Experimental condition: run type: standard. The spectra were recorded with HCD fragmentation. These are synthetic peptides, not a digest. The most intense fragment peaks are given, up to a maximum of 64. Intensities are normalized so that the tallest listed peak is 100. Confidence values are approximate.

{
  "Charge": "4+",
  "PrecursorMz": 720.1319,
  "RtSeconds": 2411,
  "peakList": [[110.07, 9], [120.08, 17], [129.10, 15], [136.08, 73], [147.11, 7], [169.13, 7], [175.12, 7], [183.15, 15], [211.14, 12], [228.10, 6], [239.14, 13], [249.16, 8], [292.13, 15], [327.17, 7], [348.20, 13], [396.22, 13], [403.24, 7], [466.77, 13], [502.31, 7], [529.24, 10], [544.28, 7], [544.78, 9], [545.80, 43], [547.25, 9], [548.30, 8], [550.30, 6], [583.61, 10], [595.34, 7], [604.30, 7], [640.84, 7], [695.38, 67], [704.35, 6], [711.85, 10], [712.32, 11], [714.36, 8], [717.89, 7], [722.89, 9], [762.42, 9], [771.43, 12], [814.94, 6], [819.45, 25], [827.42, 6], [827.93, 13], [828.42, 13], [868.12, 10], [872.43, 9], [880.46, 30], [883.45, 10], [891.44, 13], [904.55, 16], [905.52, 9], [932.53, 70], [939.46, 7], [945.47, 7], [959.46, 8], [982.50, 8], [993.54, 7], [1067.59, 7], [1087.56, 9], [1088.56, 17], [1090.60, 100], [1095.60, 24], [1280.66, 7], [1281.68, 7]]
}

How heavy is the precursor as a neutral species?
Multiplying (m/z − 1.00728) by 4 gives a neutral mass of 2876.498 Da.

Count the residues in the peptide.
Peptide length = 27 residues.

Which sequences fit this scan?
- FVRVPYGLYQGYGSTVPLGQPGLSGHK | 99%

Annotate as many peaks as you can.
H immonium (110.07); F immonium (120.08); y1-H2O+ (129.10); Y immonium (136.08); y1+ (147.11); internal PL-CO (183.15); internal PL (211.14); internal YQ (292.13); y7++ (348.20); internal PLGQ (396.22); b3+ (403.24); b8++ (466.77); b4+ (502.31); y11++ (545.80); b9++ (548.30); internal PLGQPG (550.30); y12++ (595.34); b11++ (640.84); y7+ (695.38); y15++ (717.89); b6+ (762.42); b7+ (819.45); y17++ (827.93); y9+ (880.46); y18-NH3++ (883.45); b8+ (932.53); y10+ (993.54); a9+ (1067.59); y11+ (1090.60); b9+ (1095.60); b11+ (1280.66)

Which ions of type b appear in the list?
b3, b4, b6, b7, b8, b9 and b11.